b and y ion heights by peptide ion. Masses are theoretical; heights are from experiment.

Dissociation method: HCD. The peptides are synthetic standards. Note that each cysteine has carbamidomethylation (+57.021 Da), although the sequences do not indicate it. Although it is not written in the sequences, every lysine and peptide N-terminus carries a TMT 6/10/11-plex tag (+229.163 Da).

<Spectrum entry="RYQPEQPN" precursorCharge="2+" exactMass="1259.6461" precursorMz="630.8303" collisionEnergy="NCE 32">
<mz>230.114 516.277 452.248 1031.547 903.489 677.393 564.804 584.267 133.061 358.172 386.271</mz>
<y>100.0 82.0 42.0 40.0 26.0 24.0 13.0 11.0 8.0 4.0 3.0</y>
<annotation>"y2" "b6++" "b5++" "b6" "b5" "b3" "b7++" "y5" "y1" "y3" "b1"</annotation>
</Spectrum>

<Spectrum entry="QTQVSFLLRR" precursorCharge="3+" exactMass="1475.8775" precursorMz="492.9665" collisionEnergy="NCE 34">
<mz>175.119 587.335 651.890 120.081 459.276 560.335 686.403 773.435 358.229 396.248 444.304 557.388 791.489 704.457 279.198 352.732 445.782 920.504 331.220 222.656 509.811 1033.588 890.557 1146.672 166.114</mz>
<y>100.0 99.0 78.0 38.0 34.0 28.0 26.0 24.0 23.0 21.0 21.0 18.0 17.0 15.0 12.0 12.0 11.0 10.0 8.0 6.0 6.0 4.0 3.0 3.0 2.0</y>
<annotation>"y1" "b3" "b9++" "immonium F" "b2" "y9++" "b4" "b5" "b1" "y6++" "y3" "y4" "y6" "y5" "y4++" "y5++" "y7++" "b6" "y2" "y3++" "y8++" "b7" "y7" "b8" "y2++"</annotation>
</Spectrum>

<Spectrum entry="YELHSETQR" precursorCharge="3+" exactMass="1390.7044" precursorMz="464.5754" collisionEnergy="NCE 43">
<mz>522.276 620.300 175.119 635.360 404.225 533.268 757.359 379.183 303.178 386.713 870.443</mz>
<y>100.0 59.0 35.0 23.0 19.0 12.0 10.0 8.0 5.0 2.0 2.0</y>
<annotation>"b2" "y5" "y1" "b3" "y3" "y4" "y6" "y6++" "y2" "b4++" "y7"</annotation>
</Spectrum>